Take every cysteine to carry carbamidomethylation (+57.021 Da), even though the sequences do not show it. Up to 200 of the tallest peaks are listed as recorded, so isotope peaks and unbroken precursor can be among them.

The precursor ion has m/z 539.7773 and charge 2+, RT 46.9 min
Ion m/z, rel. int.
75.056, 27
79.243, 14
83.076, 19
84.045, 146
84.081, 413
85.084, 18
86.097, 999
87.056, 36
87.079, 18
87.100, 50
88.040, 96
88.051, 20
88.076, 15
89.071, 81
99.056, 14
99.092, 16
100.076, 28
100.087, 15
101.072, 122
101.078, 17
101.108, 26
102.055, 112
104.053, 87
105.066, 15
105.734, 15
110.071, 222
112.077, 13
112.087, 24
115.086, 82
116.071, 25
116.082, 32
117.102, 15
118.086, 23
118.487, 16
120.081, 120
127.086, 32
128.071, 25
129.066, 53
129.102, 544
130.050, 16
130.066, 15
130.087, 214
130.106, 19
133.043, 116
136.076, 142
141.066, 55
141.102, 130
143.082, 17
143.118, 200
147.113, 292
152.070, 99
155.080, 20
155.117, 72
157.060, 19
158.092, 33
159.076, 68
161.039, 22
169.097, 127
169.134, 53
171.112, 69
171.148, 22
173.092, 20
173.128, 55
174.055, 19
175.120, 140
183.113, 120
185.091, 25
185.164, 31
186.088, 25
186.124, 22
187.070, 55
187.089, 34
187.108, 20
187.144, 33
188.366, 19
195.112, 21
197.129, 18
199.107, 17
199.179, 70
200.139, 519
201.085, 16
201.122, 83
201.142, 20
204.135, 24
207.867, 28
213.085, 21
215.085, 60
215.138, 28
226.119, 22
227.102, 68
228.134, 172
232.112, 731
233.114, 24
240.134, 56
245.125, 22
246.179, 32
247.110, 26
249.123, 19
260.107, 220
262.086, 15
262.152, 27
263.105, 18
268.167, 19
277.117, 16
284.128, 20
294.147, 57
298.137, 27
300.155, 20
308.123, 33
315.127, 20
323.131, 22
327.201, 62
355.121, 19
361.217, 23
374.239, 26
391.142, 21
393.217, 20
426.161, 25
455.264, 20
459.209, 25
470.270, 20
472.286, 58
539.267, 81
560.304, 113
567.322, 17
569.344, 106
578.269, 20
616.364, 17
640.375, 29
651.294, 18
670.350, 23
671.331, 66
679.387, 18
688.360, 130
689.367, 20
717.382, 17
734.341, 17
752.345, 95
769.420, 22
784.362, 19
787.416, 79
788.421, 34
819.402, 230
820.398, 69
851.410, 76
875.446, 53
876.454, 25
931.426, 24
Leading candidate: NLVTEEVM(ox)K [90%]
PTMs: oxidation on M8; Chemical formula: C45H79N11O17S; Species: Taeniopygia guttata; Neutral mass: 1077.540 Da
Ions assigned:
  84.045 immonium E-H2O
  84.081 immonium K-NH3
  85.084 immonium K-NH3 13C
  86.097 immonium L/I
  87.056 a1+
  87.100 immonium L/I 13C
  101.108 immonium K
  102.055 immonium E
  104.053 immonium M
  129.102 y1-H2O+
  130.087 y1-NH3+
  147.113 y1+
  200.139 a2+
  201.142 a2+ 13C
  228.134 b2+
  277.117 y2-NH3+
  294.147 y2+
  327.201 b3+
  393.217 y3+
  459.209 internal VTEE
  651.294 y5+
  734.341 y6-H2O+
  752.345 y6+
  787.416 y7-CH4SO+
  788.421 y7-CH4SO+ 13C
  851.410 y7+

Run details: The sample originates from Taeniopygia guttata. Sample details: run type: fraction series; extract: RIPA buffer protein extract, SDS-PAGE in-gel tryptic digest. Proteins were digested with trypsin. Fragmentation by HCD; spectra measured on Q Exactive.